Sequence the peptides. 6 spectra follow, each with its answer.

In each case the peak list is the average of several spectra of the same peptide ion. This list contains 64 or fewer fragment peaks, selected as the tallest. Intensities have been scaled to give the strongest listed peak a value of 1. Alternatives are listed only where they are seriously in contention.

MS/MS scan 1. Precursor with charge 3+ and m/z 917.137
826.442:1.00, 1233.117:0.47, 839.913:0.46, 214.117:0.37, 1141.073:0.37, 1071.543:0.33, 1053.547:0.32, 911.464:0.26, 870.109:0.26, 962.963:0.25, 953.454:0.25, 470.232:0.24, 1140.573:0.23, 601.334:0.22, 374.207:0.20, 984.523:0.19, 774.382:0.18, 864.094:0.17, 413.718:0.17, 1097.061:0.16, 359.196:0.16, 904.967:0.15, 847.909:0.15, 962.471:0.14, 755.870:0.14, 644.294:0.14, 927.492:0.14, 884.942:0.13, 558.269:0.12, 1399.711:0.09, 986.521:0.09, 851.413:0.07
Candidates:
1) AAAAGQSSGQILHGTASGLSGTPQQVQAR	strong
Interpreted peaks:
214.117 b(3)
374.207 y(3)
413.718 y(7)++
470.232 b(6)
601.334 y(5)
644.294 b(8)
774.382 b(18)-H2O++
826.442 y(7)
839.913 b(19)++
847.909 y(17)++
911.464 precursor-NH3+++
927.492 y(8)
953.454 b(22)-H2O++
962.471 b(22)++
962.963 b(22)++ isotope
984.523 y(9)
1053.547 y(21)++
1071.543 y(10)
1097.061 y(22)++
1140.573 y(23)++
1141.073 y(23)++ isotope
1233.117 y(25)++
1399.711 y(14)

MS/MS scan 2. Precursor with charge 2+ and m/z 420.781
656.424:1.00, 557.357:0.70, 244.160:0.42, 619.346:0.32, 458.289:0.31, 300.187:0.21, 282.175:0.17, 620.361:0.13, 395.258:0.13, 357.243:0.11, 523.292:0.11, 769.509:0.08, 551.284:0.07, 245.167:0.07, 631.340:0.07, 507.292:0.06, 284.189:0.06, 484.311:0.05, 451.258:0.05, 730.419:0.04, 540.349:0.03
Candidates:
1) ALVVTIPK	very strong
Interpreted peaks:
244.160 y(2)
245.167 y(2) isotope
282.175 int(VVT-H2O)
284.189 b(3)
300.187 int(VVT)
357.243 y(3)
458.289 y(4)
484.311 b(5)
557.357 y(5)
656.424 y(6)
769.509 y(7)

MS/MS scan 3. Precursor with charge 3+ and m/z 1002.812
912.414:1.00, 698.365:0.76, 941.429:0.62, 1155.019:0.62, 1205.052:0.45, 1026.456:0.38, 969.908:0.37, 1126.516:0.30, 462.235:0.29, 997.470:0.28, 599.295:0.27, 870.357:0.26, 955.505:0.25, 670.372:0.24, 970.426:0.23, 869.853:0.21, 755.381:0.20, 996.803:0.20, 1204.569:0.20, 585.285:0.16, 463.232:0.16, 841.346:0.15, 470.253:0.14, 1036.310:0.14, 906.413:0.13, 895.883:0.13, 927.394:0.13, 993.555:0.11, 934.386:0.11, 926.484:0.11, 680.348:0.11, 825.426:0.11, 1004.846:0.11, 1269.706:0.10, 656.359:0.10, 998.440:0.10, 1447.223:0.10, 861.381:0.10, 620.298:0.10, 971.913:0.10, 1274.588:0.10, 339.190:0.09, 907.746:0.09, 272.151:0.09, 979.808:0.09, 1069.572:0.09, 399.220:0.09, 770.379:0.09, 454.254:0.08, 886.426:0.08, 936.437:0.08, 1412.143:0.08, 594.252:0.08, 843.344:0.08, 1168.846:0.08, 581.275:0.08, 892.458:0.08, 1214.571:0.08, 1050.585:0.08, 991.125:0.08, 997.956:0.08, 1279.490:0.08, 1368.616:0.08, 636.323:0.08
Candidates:
1) ALSPTEVGSLISLGPAESC(cam)EFFHDPSMK	strong
Interpreted peaks:
272.151 b(3)
399.220 int(LSPT)
462.235 y(4)
463.232 y(4) isotope
470.253 b(5)
581.275 b(6)-H2O
599.295 b(6)
670.372 a(7)
680.348 b(7)-H2O
698.365 b(7)
755.381 b(8)
841.346 y(14)++
861.381 y(7)
869.853 y(15)++
870.357 y(15)++ isotope
912.414 y(25)+++
941.429 y(26)+++
955.505 b(10)
969.908 y(17)++
970.426 y(17)++ isotope
996.803 precursor-H2O+++
1026.456 y(18)++
1050.585 b(11)-H2O
1126.516 y(20)++
1155.019 y(21)++
1204.569 y(22)++
1205.052 y(22)++ isotope
1279.490 y(10)-H2O

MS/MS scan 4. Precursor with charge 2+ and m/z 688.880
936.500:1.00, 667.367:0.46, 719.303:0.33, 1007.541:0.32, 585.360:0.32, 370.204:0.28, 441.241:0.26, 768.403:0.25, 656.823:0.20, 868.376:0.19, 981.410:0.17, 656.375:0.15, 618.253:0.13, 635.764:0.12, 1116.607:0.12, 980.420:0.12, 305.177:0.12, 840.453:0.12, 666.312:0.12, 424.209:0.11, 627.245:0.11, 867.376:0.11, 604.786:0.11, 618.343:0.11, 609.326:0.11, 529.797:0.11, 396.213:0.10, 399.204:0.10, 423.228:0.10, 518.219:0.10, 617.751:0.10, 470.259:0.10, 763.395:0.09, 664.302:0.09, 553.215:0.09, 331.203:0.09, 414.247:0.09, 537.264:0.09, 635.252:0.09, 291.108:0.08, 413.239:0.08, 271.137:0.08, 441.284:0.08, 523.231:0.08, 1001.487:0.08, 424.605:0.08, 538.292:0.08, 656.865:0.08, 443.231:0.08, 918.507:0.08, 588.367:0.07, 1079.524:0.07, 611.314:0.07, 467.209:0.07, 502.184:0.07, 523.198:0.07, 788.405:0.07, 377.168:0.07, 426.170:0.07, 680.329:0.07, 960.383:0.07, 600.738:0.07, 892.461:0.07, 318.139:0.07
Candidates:
1) AAQVAPATPPPATGK	very strong
Interpreted peaks:
271.137 b(3)
305.177 y(3)
370.204 b(4)
396.213 int(QVAP)
413.239 a(5)
423.228 b(5)-H2O
424.209 b(5)-NH3
441.241 b(5)
538.292 b(6)
609.326 b(7)
667.367 y(7)
768.403 y(8)
936.500 y(10)
1007.541 y(11)

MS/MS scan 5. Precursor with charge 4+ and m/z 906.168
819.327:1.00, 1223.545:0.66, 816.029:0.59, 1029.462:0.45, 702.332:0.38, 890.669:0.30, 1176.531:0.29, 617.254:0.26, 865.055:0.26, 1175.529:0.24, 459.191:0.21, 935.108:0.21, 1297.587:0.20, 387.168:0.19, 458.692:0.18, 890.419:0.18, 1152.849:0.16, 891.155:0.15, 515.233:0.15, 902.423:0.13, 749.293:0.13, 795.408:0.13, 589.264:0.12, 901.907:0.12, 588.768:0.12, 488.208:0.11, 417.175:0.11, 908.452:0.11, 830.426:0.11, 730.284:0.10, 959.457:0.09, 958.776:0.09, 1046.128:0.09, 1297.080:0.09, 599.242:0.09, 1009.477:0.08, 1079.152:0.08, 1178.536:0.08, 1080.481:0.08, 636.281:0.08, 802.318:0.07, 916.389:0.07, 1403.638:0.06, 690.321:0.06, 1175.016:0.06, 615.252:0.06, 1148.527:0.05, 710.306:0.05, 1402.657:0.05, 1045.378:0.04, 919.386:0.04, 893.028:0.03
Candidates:
1) APM(ox)ATEMAPLFPGC(cam)DYEHWLIVMDKPGGEGASK	strong
Interpreted peaks:
387.168 b(4)
417.175 int(PM(ox)AT)
488.208 b(5)
589.264 a(6)
599.242 b(6)-H2O
617.254 b(6)
702.332 y(8)
730.284 b(7)-H2O
816.029 y(22)+++
819.327 b(8)
830.426 y(9)
865.055 y(23)+++
901.907 precursor-NH3++++
916.389 b(9)
935.108 y(25)+++
958.776 y(26)+++
1029.462 b(10)
1079.152 y(29)+++
1148.527 a(11)
1175.016 y(21)++
1176.531 b(11)
1223.545 y(22)++
1297.080 y(23)++
1297.587 y(23)++ isotope

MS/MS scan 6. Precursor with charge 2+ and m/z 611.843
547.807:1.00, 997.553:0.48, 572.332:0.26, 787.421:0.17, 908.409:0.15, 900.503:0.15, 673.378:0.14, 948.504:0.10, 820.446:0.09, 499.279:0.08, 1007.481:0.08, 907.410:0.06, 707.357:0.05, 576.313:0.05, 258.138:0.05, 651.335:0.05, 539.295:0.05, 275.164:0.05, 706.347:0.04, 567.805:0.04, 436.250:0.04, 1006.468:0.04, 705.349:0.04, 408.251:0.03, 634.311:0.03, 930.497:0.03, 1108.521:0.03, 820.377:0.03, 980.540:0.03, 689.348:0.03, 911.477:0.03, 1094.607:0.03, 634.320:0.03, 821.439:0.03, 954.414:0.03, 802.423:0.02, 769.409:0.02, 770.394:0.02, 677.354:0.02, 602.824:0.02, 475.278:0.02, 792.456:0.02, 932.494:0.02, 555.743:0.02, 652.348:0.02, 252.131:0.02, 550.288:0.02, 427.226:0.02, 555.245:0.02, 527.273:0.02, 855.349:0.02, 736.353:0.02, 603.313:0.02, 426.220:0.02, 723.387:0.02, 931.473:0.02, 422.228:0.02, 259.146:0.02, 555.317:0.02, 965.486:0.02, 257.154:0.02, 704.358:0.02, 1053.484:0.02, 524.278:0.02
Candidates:
1) AGPPLNTPSLQK	very strong
Interpreted peaks:
252.131 int(GPP)
257.154 y(2)-H2O
258.138 y(2)-NH3
259.146 y(2)-NH3 isotope
275.164 y(2)
408.251 a(5)
422.228 int(PPLN)
436.250 b(5)
475.278 y(4)
499.279 y(9)++
539.295 y(10)-NH3++
547.807 y(10)++
550.288 b(6)
567.805 y(11)-NH3++
572.332 y(5)
576.313 y(11)++
602.824 precursor-H2O++
603.313 precursor-NH3++
634.320 b(7)-NH3
651.335 b(7)
652.348 b(7) isotope
673.378 y(6)
769.409 y(7)-H2O
770.394 y(7)-NH3
787.421 y(7)
900.503 y(8)
930.497 b(10)-H2O
931.473 b(10)-NH3
948.504 b(10)
980.540 y(9)-NH3
997.553 y(9)
1094.607 y(10)

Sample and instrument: The sample originates from Zea mays. The peptide ions were fragmented by CID.